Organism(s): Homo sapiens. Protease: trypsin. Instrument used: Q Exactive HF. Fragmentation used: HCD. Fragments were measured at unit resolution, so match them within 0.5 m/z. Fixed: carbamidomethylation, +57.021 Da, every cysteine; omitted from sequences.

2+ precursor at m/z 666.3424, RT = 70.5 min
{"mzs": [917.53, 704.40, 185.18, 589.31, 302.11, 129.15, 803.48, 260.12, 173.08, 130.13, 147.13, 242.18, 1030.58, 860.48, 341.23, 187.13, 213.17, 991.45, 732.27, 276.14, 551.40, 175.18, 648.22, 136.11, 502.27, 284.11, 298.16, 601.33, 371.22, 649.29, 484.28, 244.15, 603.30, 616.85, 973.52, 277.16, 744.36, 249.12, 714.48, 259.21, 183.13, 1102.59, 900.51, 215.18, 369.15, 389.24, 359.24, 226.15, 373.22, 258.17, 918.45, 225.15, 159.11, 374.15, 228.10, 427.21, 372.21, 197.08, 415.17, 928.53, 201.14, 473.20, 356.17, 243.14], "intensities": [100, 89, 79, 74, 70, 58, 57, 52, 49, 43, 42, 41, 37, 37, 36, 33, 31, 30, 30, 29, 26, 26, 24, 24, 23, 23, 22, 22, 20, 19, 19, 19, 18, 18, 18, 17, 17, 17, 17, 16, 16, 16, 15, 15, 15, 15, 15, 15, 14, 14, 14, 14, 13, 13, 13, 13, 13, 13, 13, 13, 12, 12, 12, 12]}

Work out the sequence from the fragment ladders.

The precursor, m/z 666.3424 with charge state 2+, has neutral mass 1330.670 Da.

Series: y; read from: C-terminus; start: water plus a proton (19.018):
y1 175.18: +156.16 = R
y2 276.14: +100.96 = T
y3 389.24: +113.10 = L/I
y4 502.27: +113.03 = L/I
y5 589.31: +87.04 = S
y6 704.40: +115.09 = D
y7 803.48: +99.08 = V
y8 917.53: +114.05 = N
y9 1030.58: +113.05 = L/I
End of the y ladder to MH+: 301.10 = a gap (could be D + W, in either order)

b ladder from the N-terminus, baseline proton = 1.007:
b2 173.08: +172.07 = a gap (could be A + T, or D + G, in either order)
b3 302.11: +129.03 = E
b4 415.17: +113.06 = L/I

Reading, N- to C-terminus: (172.07 Da)ELNVDSLLTR (unresolved stretches are given as masses). L is written for L/I.

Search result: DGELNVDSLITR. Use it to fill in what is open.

DG weighs 172.048, for the gap of 172.07.
The whole peptide comes to 1330.673 Da, against 1330.670 measured.

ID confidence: 0.99
Fragment ions: 173.08 [b2], 175.18 [y1], 258.17 [y2-H2O], 276.14 [y2], 284.11 [b3-H2O], 302.11 [b3], 371.22 [y3-H2O], 389.24 [y3], 415.17 [b4], 502.27 [y4], 589.31 [y5], 704.40 [y6], 803.48 [y7], 900.51 [y8-NH3], 917.53 [y8], 918.45 [y8 M+1], 1030.58 [y9]